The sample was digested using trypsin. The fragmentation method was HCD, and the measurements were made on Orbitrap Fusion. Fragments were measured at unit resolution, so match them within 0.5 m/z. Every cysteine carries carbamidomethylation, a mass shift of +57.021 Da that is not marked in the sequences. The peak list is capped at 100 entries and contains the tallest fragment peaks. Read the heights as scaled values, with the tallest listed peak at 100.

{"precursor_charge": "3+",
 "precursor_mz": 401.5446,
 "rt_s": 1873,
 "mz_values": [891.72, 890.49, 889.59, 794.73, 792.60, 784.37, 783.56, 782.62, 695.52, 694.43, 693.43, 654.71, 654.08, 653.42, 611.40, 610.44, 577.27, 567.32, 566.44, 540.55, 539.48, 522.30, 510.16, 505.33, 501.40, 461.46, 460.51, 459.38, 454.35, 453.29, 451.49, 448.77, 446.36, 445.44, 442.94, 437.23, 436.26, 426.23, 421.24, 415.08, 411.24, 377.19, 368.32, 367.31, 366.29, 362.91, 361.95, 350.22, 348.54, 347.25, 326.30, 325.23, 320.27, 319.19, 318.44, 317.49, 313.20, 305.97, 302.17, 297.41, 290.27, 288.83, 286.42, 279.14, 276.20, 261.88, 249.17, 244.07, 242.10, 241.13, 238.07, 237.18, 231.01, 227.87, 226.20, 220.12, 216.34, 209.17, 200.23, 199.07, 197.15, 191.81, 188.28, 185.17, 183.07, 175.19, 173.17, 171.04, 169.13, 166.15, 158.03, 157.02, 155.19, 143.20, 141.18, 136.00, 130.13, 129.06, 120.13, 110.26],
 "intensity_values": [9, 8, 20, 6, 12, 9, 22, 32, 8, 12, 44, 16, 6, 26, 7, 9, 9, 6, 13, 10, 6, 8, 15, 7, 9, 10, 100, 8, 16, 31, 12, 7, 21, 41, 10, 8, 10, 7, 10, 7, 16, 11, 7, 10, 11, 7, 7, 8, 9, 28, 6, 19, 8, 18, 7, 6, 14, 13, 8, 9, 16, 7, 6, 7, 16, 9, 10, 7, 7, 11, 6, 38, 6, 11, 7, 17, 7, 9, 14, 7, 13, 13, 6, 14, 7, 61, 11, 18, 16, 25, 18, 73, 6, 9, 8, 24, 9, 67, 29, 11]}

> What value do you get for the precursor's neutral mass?
Taking the proton mass 1.00728 off the m/z and then multiplying by 3 gives 1201.612 Da.

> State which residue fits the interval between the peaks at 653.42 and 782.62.
The peaks are 129.20 apart, matching glutamate (E) with residue mass 129.04.

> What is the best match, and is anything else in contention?
ALVHESIYDR
Conf.: 99%

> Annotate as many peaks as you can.
- y1, 175.19
- y2, 290.27
- y3, 453.29
- y5, 653.42
- y6, 782.62
- y7^2+, 460.51
- b2, 185.17
- b4, 421.24
- y3-NH3, 436.26
- y4 or y9^2+, 566.44
- immonium H, 110.26